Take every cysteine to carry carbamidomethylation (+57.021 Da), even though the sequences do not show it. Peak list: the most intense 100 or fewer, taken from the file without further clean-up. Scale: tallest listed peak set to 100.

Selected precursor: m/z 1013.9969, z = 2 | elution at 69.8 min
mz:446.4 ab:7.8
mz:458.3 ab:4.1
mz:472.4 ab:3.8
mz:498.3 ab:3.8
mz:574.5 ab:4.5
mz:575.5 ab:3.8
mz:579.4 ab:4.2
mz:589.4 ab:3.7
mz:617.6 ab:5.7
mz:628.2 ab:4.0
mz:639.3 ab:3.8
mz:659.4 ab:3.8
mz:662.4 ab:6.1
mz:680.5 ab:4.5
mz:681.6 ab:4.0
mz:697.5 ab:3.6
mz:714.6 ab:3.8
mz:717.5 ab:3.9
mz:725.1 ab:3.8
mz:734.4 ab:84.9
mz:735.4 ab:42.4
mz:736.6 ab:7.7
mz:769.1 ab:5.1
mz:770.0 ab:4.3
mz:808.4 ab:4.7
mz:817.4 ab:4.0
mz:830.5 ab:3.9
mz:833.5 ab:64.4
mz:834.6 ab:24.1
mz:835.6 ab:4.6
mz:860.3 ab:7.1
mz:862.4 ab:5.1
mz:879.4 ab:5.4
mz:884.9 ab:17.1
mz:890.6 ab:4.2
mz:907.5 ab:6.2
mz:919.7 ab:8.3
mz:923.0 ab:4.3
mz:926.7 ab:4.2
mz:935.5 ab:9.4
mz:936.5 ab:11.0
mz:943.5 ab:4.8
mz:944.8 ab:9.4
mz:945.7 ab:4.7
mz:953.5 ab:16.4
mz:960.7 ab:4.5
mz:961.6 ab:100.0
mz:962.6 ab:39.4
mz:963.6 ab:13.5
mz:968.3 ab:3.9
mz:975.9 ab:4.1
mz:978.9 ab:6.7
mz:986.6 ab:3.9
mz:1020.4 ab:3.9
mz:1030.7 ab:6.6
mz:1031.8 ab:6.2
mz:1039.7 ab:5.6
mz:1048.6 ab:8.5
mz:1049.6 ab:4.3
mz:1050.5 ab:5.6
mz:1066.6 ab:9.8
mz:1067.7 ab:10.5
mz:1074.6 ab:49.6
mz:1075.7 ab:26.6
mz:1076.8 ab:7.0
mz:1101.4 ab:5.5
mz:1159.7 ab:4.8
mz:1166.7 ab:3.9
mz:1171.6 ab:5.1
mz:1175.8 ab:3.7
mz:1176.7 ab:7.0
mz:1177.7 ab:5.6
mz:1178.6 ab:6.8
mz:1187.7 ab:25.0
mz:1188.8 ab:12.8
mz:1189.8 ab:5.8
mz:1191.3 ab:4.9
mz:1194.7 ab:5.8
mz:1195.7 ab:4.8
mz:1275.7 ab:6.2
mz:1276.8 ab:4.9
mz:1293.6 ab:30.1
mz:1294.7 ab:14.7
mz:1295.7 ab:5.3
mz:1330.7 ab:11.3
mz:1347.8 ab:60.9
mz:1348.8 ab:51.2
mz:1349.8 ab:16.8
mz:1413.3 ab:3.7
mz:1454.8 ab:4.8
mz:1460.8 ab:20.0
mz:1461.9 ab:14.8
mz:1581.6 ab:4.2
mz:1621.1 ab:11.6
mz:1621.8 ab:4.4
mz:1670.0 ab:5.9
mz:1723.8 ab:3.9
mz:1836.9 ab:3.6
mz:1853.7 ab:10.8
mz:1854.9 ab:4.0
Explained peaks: 961.6 [y8], 734.4 [y6], 833.5 [y7], 1347.8 [y11], 1348.8 [y11 M+1], 1074.6 [y9], 735.4 [y6 M+1], 962.6 [y8 M+1], 1293.6 [b11], 1075.7 [y9 M+1], 1187.7 [y10], 834.6 [y7 M+1], 1460.8 [y12], 884.9 [y14++], 953.5 [b8], 1461.9 [y12 M+1], 1294.7 [b11 M+1], 1188.8 [y10 M+1], 1621.1 [y13], 1330.7 [y11-NH3], 1066.6 [b9], 935.5 [b8-H2O], 1048.6 [b9-H2O], 446.4 [y4], 1275.7 [b11-H2O], 662.4 [b6-H2O], 1194.7 [b10], 1195.7 [b10 M+1], 943.5 [y8-H2O], 680.5 [b6], 574.5 [y5], 1049.6 [b9-H2O M+1], 1166.7 [a10]
Assignment: TSAFCICLLQVCQSALR (prob. 0.99)
Modifications: only the fixed ones
Elemental formula: C85H143N25O26S3
Theoretical neutral mass: 2025.9798 Da
Precursor error: -0.3 ppm
Cleavages seen: 11 of 16
Protein: Probable eukaryotic initiation factor 4A (TCDM_08391, V5ASE8)
Species: Trypanosoma cruzi
Observed mass: 2025.979 Da

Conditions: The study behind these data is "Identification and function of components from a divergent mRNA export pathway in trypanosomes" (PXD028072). The sample under study is from Trypanosoma cruzi Dm28c. Sample conditions: strain: Dm28c; treatment: pull-down bait TceIF4AIII. The peptides come from proteins digested with trypsin. Recorded on LTQ Orbitrap XL ETD. Fragment masses are of low resolution, good to about 0.5 m/z.